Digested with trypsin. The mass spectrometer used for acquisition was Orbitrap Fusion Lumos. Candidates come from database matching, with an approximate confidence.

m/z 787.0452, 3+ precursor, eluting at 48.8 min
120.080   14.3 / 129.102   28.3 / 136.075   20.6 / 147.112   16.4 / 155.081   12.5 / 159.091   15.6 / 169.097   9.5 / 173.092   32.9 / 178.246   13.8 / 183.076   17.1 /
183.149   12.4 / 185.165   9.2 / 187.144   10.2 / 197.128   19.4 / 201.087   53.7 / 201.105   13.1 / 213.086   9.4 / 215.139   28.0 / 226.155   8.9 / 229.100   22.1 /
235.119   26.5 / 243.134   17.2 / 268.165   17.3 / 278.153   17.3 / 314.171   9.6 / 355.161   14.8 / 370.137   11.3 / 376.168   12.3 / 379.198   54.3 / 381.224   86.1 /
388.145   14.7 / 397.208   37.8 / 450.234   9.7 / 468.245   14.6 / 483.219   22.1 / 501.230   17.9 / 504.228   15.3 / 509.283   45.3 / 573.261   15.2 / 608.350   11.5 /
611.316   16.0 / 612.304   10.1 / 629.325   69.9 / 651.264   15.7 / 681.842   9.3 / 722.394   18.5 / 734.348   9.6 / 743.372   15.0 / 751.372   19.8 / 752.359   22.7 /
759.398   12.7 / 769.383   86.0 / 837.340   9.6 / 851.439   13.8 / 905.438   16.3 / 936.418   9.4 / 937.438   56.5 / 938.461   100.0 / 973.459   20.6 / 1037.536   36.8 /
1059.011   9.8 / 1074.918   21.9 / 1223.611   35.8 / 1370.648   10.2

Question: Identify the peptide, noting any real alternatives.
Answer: EALTAPMFQM[+15.9949]WVSENVGAPHK - 0.85; or EALTAPM[+15.9949]FQMWVSENVGAPHK - 0.15
These differ only in where the modification sits.

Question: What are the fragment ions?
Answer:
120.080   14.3 F immonium / 129.102   28.3 y1-H2O / 136.075   20.6 unknown / 147.112   16.4 y1 / 155.081   12.5 unknown / 159.091   15.6 W immonium / 169.097   9.5 internal AP / 173.092   32.9 a2 / 178.246   13.8 unknown / 183.076   17.1 b2-H2O /
183.149   12.4 unknown / 185.165   9.2 unknown / 187.144   10.2 internal LT-CO / 197.128   19.4 internal LT-H2O / 201.087   53.7 b2 / 201.105   13.1 internal PM-CO / 213.086   9.4 unknown / 215.139   28.0 internal LT / 226.155   8.9 unknown / 229.100   22.1 internal PM /
235.119   26.5 internal PH / 243.134   17.2 unknown / 268.165   17.3 unknown / 278.153   17.3 unknown / 314.171   9.6 b3 / 355.161   14.8 unknown / 370.137   11.3 unknown / 376.168   12.3 internal PMF / 379.198   54.3 unknown / 381.224   86.1 y3 /
388.145   14.7 unknown / 397.208   37.8 b4-H2O / 450.234   9.7 unknown / 468.245   14.6 b5-H2O / 483.219   22.1 unknown / 501.230   17.9 unknown / 504.228   15.3 internal PMFQ / 509.283   45.3 y5 / 573.261   15.2 unknown / 608.350   11.5 y6 /
611.316   16.0 unknown / 612.304   10.1 unknown / 629.325   69.9 unknown / 651.264   15.7 internal PMFQM[+15.9949] / 681.842   9.3 unknown / 722.394   18.5 y7 / 734.348   9.6 unknown / 743.372   15.0 unknown / 751.372   19.8 unknown / 752.359   22.7 unknown /
759.398   12.7 unknown / 769.383   86.0 unknown / 837.340   9.6 internal PMFQM[+15.9949]W / 851.439   13.8 y8 / 905.438   16.3 y16-CH4SO 2+ / 936.418   9.4 unknown / 937.438   56.5 y16 2+ / 938.461   100.0 y9 / 973.459   20.6 unknown / 1037.536   36.8 y10 /
1059.011   9.8 unknown / 1074.918   21.9 unknown / 1223.611   35.8 y11 / 1370.648   10.2 y12

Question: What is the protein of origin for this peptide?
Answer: Alpha-2-macroglobulin (CLI71_08720, A0A2A6EEH8), residues 267 to 287 (not unique: other genes encoding it, 10).

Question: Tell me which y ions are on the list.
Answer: y1, y3, y5, y6, y7, y8, y9, y10, y11, y12 and y16.